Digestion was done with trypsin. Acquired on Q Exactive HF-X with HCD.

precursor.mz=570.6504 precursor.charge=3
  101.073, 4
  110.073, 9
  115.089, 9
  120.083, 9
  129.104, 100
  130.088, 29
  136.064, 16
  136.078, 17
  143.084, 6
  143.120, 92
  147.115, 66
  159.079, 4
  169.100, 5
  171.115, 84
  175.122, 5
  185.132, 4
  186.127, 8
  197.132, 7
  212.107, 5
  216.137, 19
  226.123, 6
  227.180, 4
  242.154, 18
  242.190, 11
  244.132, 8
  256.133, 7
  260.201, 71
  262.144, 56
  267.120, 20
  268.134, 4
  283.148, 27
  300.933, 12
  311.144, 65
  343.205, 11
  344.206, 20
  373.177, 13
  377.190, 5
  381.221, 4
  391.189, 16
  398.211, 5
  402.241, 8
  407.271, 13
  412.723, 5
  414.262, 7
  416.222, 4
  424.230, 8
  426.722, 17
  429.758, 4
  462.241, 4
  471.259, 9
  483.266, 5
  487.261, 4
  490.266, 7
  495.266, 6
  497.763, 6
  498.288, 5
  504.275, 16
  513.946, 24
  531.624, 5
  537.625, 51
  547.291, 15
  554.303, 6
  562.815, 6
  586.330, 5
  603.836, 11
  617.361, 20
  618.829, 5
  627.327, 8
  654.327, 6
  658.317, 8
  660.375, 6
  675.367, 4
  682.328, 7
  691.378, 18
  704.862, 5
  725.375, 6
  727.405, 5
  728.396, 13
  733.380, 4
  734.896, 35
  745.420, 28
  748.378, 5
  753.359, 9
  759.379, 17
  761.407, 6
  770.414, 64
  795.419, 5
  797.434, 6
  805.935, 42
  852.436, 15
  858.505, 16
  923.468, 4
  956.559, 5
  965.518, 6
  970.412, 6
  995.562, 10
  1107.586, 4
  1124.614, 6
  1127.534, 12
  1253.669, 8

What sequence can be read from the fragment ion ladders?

The precursor has m/z 570.6504 and charge 3+, which gives a neutral mass of 1708.929 Da.

y ladder, starting at 19.018 for water plus a proton, read from the C-terminus:
y1 147.115: +128.097 = K
y2 262.144: +115.029 = D
y3 391.189: +129.045 = E
y4 504.275: +113.086 = L/I
y5 617.361: +113.086 = L/I
y6 745.420: +128.059 = Q
y7 858.505: +113.085 = L/I
y8 995.562: +137.057 = H
y9 1124.614: +129.052 = E
y10 1253.669: +129.055 = E
Last y -> MH+ (whole peptide): 456.27 = residues left unassigned

b series, N-terminal residue first, counted from a proton (1.007):
b2 171.115: +170.108 = possibly A + V, or G + L/I
b3 242.154: +71.039 = A
b? 586.330: +344.176 = residues left unassigned
b? 852.436: +266.106 = possibly E + H
b? 965.518: +113.082 = L/I

b 242.154 plus y 1253.669 differs from the neutral mass plus two protons by 215.12 = possibly K + S

That gives <170.108>A<215.12>EEHLQLLEDK; these steps do not settle the rest. Any L could be I.

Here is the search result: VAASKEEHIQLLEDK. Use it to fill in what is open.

- VA: calculated 170.106, observed 170.108
- SK: calculated 215.127, observed 215.12
Calculated mass 1708.900 Da; observed 1708.929 Da.

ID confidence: confident
Annotated peaks: 129.104 y1-H2O, 143.120 a2, 171.115 b2, 147.115 y1, 770.414 y13(2+), 262.144 y2, 537.625 y14(3+), 805.935 y14(2+), 734.896 y12(2+), 130.088 y1-NH3, 745.420 y6, 513.946 y13(3+), 617.361 y5, 216.137 internal SK, 242.154 b3, 691.378 y11(2+), 426.722 b8(2+), 858.505 y7, 504.275 y4, 391.189 y3, 547.291 b10(2+), 852.436 b8, 728.396 y6-NH3, 373.177 y3-H2O, 603.836 b11(2+), 995.562 y8, 115.089 internal AA-CO, 110.073 H immonium, 627.327 y10(2+), 244.132 y2-H2O, 1253.669 y10, 490.266 y12(3+), 660.375 b12(2+), 143.084 internal AA, 554.303 y9-NH3(2+), 965.518 b9, 761.407 y13-H2O(2+), 1124.614 y9, 562.815 y9(2+), 483.266 b9(2+), 498.288 y8(2+), 727.405 y6-H2O, 586.330 b6, 101.073 Q immonium, 429.758 y7(2+), 227.180 internal LL, 416.222 internal ASKE, 159.079 internal AS, 1107.586 y9-NH3